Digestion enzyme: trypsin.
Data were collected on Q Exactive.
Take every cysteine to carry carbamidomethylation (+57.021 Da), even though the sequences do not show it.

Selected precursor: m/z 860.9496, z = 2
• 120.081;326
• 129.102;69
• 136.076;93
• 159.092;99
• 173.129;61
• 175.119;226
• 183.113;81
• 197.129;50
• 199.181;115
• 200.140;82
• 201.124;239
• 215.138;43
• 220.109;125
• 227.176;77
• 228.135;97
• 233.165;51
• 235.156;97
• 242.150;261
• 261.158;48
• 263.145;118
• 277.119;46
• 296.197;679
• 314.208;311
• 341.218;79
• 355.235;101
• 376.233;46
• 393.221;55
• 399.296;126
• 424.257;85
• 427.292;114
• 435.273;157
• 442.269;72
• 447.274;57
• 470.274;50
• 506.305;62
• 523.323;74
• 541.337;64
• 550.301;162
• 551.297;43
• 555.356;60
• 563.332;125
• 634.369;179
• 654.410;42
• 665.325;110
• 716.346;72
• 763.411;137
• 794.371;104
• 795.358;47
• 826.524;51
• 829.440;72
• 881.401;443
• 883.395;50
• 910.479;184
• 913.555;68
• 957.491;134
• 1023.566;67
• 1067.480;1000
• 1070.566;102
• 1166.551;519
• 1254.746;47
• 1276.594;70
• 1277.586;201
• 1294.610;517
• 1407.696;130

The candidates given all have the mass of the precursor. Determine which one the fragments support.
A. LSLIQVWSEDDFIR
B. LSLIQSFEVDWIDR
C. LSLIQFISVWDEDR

(A)
Per candidate, the matched b and y ions number 14 for A, 8 for B and 8 for C.

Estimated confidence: near certain
Peak identities:
m/z 120.081: imm. F
m/z 159.092: imm. W
m/z 173.129: a2+
m/z 175.119: y1+
m/z 183.113: b2-H2O+
m/z 199.181: int(LI-CO)
m/z 200.140: int(QV-CO)
m/z 201.124: b2+
m/z 227.176: int(LI)
m/z 228.135: int(QV)
m/z 233.165: int(FI-CO)
m/z 242.150: int(IQ)
m/z 261.158: int(FI)
m/z 296.197: b3-H2O+
m/z 314.208: b3+
m/z 341.218: int(IQV)
m/z 355.235: int(LIQ)
m/z 399.296: a4+
m/z 427.292: b4+
m/z 435.273: y3+
m/z 442.269: int(SLIQ)
m/z 550.301: y4+
m/z 551.297: y4+ isotope
m/z 555.356: b5+
m/z 665.325: y5+
m/z 794.371: y6+
m/z 881.401: y7+
m/z 1067.480: y8+
m/z 1166.551: y9+
m/z 1276.594: y10-H2O+
m/z 1277.586: y10-NH3+
m/z 1294.610: y10+
m/z 1407.696: y11+